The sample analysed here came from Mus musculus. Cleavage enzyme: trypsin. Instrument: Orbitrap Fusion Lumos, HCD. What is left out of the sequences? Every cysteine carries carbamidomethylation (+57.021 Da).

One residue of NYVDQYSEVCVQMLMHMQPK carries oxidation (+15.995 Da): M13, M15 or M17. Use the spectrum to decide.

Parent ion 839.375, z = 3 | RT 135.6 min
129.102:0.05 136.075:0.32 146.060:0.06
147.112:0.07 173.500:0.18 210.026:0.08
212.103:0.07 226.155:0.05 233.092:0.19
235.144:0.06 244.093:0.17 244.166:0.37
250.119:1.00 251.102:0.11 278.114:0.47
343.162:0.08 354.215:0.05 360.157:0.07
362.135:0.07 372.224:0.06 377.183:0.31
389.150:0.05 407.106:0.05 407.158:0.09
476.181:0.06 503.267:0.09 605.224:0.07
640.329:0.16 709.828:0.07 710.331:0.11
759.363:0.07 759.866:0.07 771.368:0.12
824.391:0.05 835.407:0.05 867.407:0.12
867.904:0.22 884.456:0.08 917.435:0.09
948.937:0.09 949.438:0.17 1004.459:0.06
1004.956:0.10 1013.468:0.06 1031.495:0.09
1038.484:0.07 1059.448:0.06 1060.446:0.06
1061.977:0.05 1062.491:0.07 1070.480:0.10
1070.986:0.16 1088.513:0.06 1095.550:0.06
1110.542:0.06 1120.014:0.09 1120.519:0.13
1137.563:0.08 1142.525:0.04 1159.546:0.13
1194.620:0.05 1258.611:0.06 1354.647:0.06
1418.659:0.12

Modification site M13, peptide NYVDQYSEVCVQM[+15.9949]LMHMQPK. Putting the modification on M13 matches y6 at 771.368 and y7 at 884.456; putting it on M15 does not. Putting the modification on M13 matches y4 at 503.267, y5 at 640.329 and y6 at 771.368; putting it on M17 does not.

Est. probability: 0.99
Peak annotations:
y1-H2O	129.102
Imm-Y	136.075
y1	147.112
y2-H2O	226.155
int. YS-H2O	233.092
int. DQ	244.093
y2	244.166
a2	250.119
int. YS	251.102
b2	278.114
int. VDQ	343.162
y3-H2O	354.215
b3-NH3	360.157
y3	372.224
b3	377.183
int. EVC	389.150
int. DQY	407.158
int. SEVC	476.181
y4	503.267
y5	640.329
y11^2+	709.828
y11^2+ M+1	710.331
y12^2+	759.363
y12^2+ M+1	759.866
y6	771.368
y14-CH4SO^2+	835.407
y14^2+	867.407
y14^2+ M+1	867.904
y7	884.456
y15^2+	948.937
y15^2+ M+1	949.438
y16-NH3^2+	1004.459
y16-NH3^2+ M+1	1004.956
y8	1031.495
y17-CH4SO^2+	1038.484
y17-NH3^2+	1061.977
y17^2+	1070.480
y17^2+ M+1	1070.986
y9-CH4SO	1095.550
y18^2+	1120.014
y18^2+ M+1	1120.519
y9-NH3	1142.525
y9	1159.546
y10-CH4SO	1194.620
y10	1258.611
y11-CH4SO	1354.647
y11	1418.659